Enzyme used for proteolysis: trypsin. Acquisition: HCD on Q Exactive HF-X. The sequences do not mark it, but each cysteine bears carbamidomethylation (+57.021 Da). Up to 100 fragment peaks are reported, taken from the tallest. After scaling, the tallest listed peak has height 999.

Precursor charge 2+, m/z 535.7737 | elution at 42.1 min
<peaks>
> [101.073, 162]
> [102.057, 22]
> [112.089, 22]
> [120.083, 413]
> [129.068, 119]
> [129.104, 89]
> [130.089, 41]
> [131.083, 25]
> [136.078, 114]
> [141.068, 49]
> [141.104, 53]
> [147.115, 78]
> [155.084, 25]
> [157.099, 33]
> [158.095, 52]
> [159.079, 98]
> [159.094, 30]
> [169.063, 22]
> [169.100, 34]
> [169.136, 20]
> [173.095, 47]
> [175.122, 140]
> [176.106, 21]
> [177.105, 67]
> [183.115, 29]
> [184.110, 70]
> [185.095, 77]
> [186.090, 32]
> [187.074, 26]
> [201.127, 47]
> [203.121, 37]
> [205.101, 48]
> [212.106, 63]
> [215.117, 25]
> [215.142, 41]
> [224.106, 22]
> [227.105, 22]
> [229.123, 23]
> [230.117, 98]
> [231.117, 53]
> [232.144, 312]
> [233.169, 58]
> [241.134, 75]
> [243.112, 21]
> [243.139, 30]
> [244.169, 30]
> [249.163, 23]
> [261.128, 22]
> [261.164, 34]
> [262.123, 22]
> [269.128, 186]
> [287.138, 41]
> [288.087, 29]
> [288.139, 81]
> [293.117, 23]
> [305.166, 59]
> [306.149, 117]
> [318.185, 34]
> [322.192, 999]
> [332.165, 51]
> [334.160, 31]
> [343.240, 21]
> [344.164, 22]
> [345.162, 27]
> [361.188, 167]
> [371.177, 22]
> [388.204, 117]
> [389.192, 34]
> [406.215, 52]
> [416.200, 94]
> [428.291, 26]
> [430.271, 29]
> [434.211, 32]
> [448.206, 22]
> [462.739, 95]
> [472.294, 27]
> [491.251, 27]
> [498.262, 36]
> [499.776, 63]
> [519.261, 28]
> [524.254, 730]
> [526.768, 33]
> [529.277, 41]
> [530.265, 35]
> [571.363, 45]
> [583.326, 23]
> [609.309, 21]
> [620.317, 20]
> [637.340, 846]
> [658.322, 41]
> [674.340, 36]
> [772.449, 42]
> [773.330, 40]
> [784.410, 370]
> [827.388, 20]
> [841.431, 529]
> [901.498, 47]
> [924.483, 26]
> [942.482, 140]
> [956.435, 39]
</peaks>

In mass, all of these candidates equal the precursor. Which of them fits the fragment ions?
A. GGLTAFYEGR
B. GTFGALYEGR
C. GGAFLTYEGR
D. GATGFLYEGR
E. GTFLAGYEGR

Option D. For the b and y ions, the match counts are 4 for A, 8 for B, 5 for C, 12 for D and 6 for E.

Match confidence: 0.99
Interpreted peaks: [(101.073, "a2+"), (102.057, "imm E"), (112.089, "imm R-NH3"), (120.083, "imm F"), (129.068, "b2+"), (131.083, "int. TG-CO"), (136.078, "imm Y"), (141.068, "int. TG-H2O"), (155.084, "int. AT-H2O"), (158.095, "y1-NH3+"), (159.079, "int. TG"), (169.063, "int. EG-H2O"), (173.095, "int. AT"), (175.122, "y1+"), (177.105, "int. GF-CO"), (187.074, "int. EG"), (205.101, "int. GF"), (212.106, "b3-H2O+"), (215.117, "y2-NH3+"), (230.117, "b3+"), (232.144, "y2+"), (233.169, "int. FL-CO"), (261.164, "int. FL"), (269.128, "b4-H2O+"), (287.138, "b4+"), (288.139, "int. TGF-H2O"), (293.117, "int. YE"), (306.149, "int. TGF"), (318.185, "int. GFL"), (344.164, "y3-NH3+"), (361.188, "y3+"), (406.215, "a5+"), (416.200, "b5-H2O+"), (434.211, "b5+"), (462.739, "y8-H2O++"), (498.262, "y9-H2O++"), (524.254, "y4+"), (526.768, "precursor-H2O++"), (620.317, "y5-NH3+"), (637.340, "y5+"), (784.410, "y6+"), (841.431, "y7+"), (942.482, "y8+")]